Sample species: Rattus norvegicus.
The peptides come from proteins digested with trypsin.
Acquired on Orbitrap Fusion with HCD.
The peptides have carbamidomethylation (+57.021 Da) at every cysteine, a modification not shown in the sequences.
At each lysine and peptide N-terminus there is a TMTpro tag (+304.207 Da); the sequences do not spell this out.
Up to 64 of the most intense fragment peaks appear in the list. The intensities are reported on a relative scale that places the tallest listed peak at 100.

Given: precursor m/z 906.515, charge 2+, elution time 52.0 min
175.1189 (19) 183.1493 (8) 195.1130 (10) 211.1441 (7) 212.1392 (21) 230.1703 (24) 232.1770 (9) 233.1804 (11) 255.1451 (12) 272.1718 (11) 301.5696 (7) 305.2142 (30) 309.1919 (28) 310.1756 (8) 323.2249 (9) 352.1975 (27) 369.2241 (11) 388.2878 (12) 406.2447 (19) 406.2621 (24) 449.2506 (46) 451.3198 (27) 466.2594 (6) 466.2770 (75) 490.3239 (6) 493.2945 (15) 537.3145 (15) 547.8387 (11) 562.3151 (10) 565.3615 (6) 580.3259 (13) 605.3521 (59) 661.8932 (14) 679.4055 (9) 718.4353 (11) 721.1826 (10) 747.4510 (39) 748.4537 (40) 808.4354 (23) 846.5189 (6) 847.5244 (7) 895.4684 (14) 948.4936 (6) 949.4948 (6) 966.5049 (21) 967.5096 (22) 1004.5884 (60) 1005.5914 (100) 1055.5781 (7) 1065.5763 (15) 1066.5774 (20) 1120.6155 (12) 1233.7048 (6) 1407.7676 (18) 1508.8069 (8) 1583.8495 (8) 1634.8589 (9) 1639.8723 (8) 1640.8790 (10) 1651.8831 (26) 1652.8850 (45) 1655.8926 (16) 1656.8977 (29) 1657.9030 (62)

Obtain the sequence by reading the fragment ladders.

With a charge of 2+, the precursor at m/z 906.515 amounts to 1811.015 Da as a neutral molecule.

y fragments, read from the C-terminus, starting with one water and one proton (19.018):
y1 175.1189: +156.1011 = R
y2 272.1718: +97.0529 = P
y3 369.2241: +97.0523 = P
y4 466.2770: +97.0529 = P
y5 537.3145: +71.0375 = A
y7 747.4510: +210.1365 = perhaps L/I + P (order unknown)
y8 846.5189: +99.0679 = V
y10 1004.5884: +158.0695 = perhaps A + S, or G + T (order unknown)
Remainder from the last y ion to MH+: 807.43 = residues not identified by this step

b ladder, read from the N-terminal end, beginning with a proton (1.007):
b1 406.2621: +405.2548 = T with the terminal +304.21
b2 493.2945: +87.0324 = S
b3 580.3259: +87.0314 = S
b5 808.4354: +228.1095 = perhaps D + L/I, or E + V, or M + P (order unknown)
b6 895.4684: +87.0330 = S
b7 966.5049: +71.0365 = A
b8 1065.5763: +99.0714 = V

Sequence with mass gaps: TSS{228.1095}SAV{210.1365}APPPR.

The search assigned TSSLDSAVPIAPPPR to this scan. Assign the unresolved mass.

228.1095 = LD (calculated 228.111)
210.1365 = PI (calculated 210.137)
Peptide mass: 1811.011 Da (calculated).

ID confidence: secure, 99%
Peaks accounted for: 466.28 (y4) | 1004.59 (y10) | 449.25 (y4-NH3) | 747.45 (y7) | 305.21 (whole tag) | 352.20 (y3-NH3) | 406.26 (b1) | 808.44 (b5) | 967.51 (b7 M+1) | 966.50 (b7) | 175.12 (y1) | 493.29 (b2) | 537.31 (y5) | 1065.58 (b8) | 895.47 (b6) | 580.33 (b3) | 255.15 (y2-NH3) | 272.17 (y2) | 369.22 (y3) | 562.32 (b3-H2O) | 949.49 (b7-H2O M+1) | 948.49 (b7-H2O) | 846.52 (y8)